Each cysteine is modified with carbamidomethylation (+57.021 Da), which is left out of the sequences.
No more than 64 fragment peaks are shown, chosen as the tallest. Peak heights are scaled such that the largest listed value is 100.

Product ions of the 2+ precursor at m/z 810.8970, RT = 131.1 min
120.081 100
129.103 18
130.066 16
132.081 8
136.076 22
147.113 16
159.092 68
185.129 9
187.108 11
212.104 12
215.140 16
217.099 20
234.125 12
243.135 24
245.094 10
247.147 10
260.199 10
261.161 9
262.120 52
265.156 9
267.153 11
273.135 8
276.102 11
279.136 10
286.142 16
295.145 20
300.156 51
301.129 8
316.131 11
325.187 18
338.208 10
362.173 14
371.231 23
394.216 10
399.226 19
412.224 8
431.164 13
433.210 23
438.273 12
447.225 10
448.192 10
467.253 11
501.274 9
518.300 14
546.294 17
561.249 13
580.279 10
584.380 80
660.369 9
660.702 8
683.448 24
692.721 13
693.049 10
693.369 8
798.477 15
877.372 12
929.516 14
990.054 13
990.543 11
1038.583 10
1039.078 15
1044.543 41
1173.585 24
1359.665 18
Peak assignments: y1 +K 147.113 | y2 +L 260.199 | y5 +PNL 584.380 | y6 +V 683.448 | y7 +D 798.477 | y8 +M 929.516 | y9 +D 1044.543 | y10 +E 1173.585 | y11 +W 1359.665 | b2 +FN 262.120 | y1-H2O 129.103 | b2-NH3 245.094 | a2 234.125 | PN internal 212.104 | NW-CO internal 273.135 | NW internal 301.129 | WE internal 316.131 | PNL internal 325.187 | PNLL internal 438.273 | imm F 120.081 | imm W 159.092
Assignment: FNWEDMDVPNLLK (99%)
Mods: none | Elemental formula: C74H109N17O22S | Theoretical neutral mass: 1619.7654 Da | Matched intensity: 49% | Backbone bonds with an ion: 9 of 12 | Source protein: Lipoxygenase domain-containing protein (NEMVEDRAFT_v1g145353, A7T4A3) | Measured neutral mass: 1619.779 Da

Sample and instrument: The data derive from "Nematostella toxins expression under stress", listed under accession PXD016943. organism=Nematostella vectensis. The digesting enzyme was trypsin. Run on Q Exactive, fragmented with HCD.